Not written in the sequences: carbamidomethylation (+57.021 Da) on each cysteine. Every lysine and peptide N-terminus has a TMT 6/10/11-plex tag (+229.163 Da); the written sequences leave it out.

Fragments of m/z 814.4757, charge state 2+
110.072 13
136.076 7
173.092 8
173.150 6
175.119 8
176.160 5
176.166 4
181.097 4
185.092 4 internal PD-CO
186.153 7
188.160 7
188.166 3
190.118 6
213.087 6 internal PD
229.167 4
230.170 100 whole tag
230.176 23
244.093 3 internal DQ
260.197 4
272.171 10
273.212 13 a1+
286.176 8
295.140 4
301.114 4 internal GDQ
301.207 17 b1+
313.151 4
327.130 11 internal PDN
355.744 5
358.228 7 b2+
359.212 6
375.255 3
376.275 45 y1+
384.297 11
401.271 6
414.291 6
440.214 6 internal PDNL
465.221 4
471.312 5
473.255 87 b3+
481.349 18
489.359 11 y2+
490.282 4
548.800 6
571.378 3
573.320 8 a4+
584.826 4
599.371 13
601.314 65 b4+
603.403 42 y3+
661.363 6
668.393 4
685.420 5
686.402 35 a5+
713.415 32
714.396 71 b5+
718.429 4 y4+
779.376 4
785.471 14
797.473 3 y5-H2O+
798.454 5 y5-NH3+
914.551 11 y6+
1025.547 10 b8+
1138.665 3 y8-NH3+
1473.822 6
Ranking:
1. AGDQLVPDNLK: near certain, 99%
Modifications: only the fixed ones
Formula: C66[13C]8H124N16[15N]2O22
Precursor mass error: +1.3 ppm
Matched intensity: 66%
Bond coverage: 9 of 10
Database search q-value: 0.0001
Protein: Rab3 GTPase-activating protein catalytic subunit (RAB3GAP1, Q15042)
Position in protein: 552-562
Measured neutral mass: 1626.937 Da
Residues whose order the peaks leave open: V6-P7

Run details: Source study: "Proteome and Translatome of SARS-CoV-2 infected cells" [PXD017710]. Organism of origin: Homo sapiens. Cleavage enzyme: trypsin. Fragment spectra were generated by HCD and measured on Q Exactive HF.